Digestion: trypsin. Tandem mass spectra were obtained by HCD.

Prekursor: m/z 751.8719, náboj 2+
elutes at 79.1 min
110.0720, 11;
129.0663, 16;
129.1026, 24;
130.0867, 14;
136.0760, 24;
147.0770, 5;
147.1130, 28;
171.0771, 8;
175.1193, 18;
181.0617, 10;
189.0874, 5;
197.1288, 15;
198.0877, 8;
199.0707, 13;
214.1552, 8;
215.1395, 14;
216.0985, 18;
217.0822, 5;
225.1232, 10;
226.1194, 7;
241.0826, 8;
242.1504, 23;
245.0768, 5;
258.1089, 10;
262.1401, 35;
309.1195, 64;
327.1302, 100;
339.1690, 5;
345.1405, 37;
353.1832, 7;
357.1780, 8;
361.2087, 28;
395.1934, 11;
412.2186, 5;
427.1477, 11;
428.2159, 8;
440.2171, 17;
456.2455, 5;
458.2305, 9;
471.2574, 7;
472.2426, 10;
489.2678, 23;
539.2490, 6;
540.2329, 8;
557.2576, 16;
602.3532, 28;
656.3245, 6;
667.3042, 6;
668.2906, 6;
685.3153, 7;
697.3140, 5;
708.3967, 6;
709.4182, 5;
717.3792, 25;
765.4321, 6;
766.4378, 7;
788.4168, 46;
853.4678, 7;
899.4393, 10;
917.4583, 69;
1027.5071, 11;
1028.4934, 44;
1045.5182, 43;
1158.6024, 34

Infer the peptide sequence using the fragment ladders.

With a charge of 2+, the precursor at m/z 751.8719 amounts to 1501.729 Da as a neutral molecule.

y series, C-terminal residue first, counted from water plus a proton (19.018):
y1 147.1130: +128.0952 = K
y2 262.1401: +115.0271 = D
y3 361.2087: +99.0686 = V
y4 489.2678: +128.0591 = Q
y5 602.3532: +113.0854 = L/I
y6 717.3792: +115.0260 = D
y7 788.4168: +71.0376 = A
y8 917.4583: +129.0415 = E
y9 1045.5182: +128.0599 = Q
y10 1158.6024: +113.0842 = L/I
From the end of the y ladder to the whole peptide (MH+): 344.13 = an unread stretch

The b series goes from the N-terminus, and its starting value is a proton (1.007):
b2 217.0822: +216.0749 = tentatively D + T, or E + S, order unknown
b3 345.1405: +128.0583 = Q
b4 458.2305: +113.0900 = L/I

Partial sequence: {216.0749}QLQEADLQVDK. L stands for leucine or isoleucine, which have the same mass.

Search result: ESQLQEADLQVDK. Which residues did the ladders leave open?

216.0749 = ES (calculated 216.075)
Whole peptide: calculated 1501.726 Da, measured 1501.729.

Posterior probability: 0.99
Fragment annotation: 147.1130: y1; 262.1401: y2; 361.2087: y3; 489.2678: y4; 602.3532: y5; 717.3792: y6; 788.4168: y7; 917.4583: y8; 1045.5182: y9; 1158.6024: y10; 217.0822: b2; 345.1405: b3; 458.2305: b4; 129.1026: y1-H2O; 130.0867: y1-NH3; 471.2574: y4-H2O; 472.2426: y4-NH3; 1027.5071: y9-H2O; 1028.4934: y9-NH3; 199.0707: b2-H2O; 327.1302: b3-H2O; 440.2171: b4-H2O; 697.3140: b6-H2O; 189.0874: a2; 198.0877: int(SQ-H2O); 214.1552: int(QL-CO); 216.0985: int(SQ); 242.1504: int(QL); 258.1089: int(QE); 357.1780: int(DLQ); 428.2159: int(ADLQ); 456.2455: int(DLQV)